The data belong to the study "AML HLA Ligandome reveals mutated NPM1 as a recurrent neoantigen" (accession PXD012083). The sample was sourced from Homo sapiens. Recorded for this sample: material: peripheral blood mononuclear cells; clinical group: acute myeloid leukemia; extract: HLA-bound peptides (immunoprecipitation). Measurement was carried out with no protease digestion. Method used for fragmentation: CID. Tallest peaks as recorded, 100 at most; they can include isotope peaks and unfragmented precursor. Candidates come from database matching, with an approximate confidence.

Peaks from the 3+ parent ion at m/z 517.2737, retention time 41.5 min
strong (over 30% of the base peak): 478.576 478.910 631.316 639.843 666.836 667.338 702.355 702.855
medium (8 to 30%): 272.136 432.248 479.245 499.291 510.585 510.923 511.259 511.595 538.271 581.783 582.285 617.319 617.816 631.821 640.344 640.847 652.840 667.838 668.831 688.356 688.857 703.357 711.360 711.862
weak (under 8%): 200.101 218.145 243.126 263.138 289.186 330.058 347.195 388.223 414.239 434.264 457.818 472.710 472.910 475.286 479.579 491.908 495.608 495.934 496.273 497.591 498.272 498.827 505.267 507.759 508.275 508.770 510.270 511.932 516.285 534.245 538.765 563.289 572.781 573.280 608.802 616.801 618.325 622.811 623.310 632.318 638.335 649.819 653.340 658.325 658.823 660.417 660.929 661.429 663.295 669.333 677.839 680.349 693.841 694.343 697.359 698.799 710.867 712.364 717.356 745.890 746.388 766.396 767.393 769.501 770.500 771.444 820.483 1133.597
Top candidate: RDVRQQYESVAAK
P(correct): 99%
Formula: C65H108N22O22; Explained intensity: 55%; From protein: Vimentin (VIM, P08670); Organism: Homo sapiens; Stretches of unproven order: V3-Q6, Y7-E8
Fragment matches: 666.836 [b11++]; 702.355 [b12++]; 702.855 [b12++ 13C]; 667.338 [b11++ 13C]; 639.843 [y11++]; 631.316 [b10++]; 640.344 [y11++ 13C]; 631.821 [b10++ 13C]; 703.357 [b12++ 13C2]; 272.136 [b2]; 667.838 [b11++ 13C2]; 688.356 [y12-H2O++]; 581.783 [b9++]; 582.285 [b9++ 13C]; 640.847 [y11++ 13C2]; 538.271 [b8++]; 688.857 [y12-H2O++ 13C]; 632.318 [b10++ 13C2]; 658.325 [b11-NH3++]; 623.310 [b10-NH3++ 13C]; 289.186 [y3]; 697.359 [y12++]; 475.286 [y5]; 622.811 [b10-NH3++]; 658.823 [b11-NH3++ 13C]; 767.393 [y7]; 572.781 [b9-H2O++]; 694.343 [b12-NH3++ 13C]; 573.280 [b9-H2O++ 13C]; 693.841 [b12-NH3++]; 638.335 [b5-NH3]; 766.396 [b6-NH3]